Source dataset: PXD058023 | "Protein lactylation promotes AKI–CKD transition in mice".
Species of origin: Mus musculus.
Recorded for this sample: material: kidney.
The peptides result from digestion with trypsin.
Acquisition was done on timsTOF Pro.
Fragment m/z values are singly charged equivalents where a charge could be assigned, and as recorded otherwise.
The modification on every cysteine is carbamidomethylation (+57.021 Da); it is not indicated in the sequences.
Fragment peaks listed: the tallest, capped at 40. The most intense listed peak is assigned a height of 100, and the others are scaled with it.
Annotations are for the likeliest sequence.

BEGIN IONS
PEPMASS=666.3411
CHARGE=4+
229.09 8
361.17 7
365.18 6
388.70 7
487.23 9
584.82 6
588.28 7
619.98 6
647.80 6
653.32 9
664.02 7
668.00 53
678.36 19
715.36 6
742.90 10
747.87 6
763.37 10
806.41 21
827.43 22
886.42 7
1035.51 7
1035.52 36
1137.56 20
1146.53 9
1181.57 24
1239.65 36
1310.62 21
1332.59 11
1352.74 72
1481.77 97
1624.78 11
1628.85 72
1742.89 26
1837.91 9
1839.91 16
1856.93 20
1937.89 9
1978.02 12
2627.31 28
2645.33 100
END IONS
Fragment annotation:
y11+: 1481.77
y12+: 1628.85
y10+: 1352.74
y9+: 1239.65
b18-NH3++: 1035.52
y13+: 1742.89
b11+: 1181.57
b12+: 1310.62
b8+: 806.41
y14+: 1856.93
b7+: 678.36
y14-NH3+: 1839.91
int NN: 229.09
b14++: 747.87
y8++: 584.82
Proposed sequence: TPHLAGTQNNFELAK[hydroxyisobutyryl]QIHDQWK
Confidence in the match: 0.40
Observed mass: 2661.335 Da